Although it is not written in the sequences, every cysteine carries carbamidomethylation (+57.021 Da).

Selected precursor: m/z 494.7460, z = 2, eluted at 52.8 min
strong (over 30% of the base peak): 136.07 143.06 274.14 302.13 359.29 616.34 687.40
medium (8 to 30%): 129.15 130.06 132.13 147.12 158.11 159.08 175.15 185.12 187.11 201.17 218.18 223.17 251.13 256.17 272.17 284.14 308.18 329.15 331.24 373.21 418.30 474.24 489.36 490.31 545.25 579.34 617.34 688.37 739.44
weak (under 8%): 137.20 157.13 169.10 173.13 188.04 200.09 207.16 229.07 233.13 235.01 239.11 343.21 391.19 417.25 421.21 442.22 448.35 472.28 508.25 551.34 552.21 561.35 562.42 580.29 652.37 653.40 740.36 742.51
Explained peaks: y1 +R (175.15) | y3 +AI (359.29) | y4 +D (474.24) | y5 +A (545.25) | y6 +A (616.34) | y7 +A (687.40) | b2 +DW (302.13) | b3 +A (373.21) | y1-H2O (157.13) | y1-NH3 (158.11) | b2-H2O (284.14) | a2 (274.14) | imm(W) (159.08) | y6 isotope (617.34) | y7 isotope (688.37)
Best hit: DWAAADAIR, very strong
Formula: C43H65N13O14 | Monoisotopic mass: 987.4774 Da | Precursor mass error: +0.1 ppm | Intensity explained: 42% | Bond coverage: 6 of 8 | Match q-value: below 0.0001 | Source protein: Cysteine--tRNA ligase (cysS, A0R558) | Measured neutral mass: 987.477 Da

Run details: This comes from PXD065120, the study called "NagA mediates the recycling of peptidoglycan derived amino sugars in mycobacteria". Material from Mycolicibacterium smegmatis was analysed. The sample: material: whole cells; medium: Middlebrook 7H9; time: mid-exponential phase (OD600 0.8); genotype: wild type. Digestion protease: trypsin. Source instrument: Orbitrap Fusion. Fragment m/z values are accurate only to about 0.5.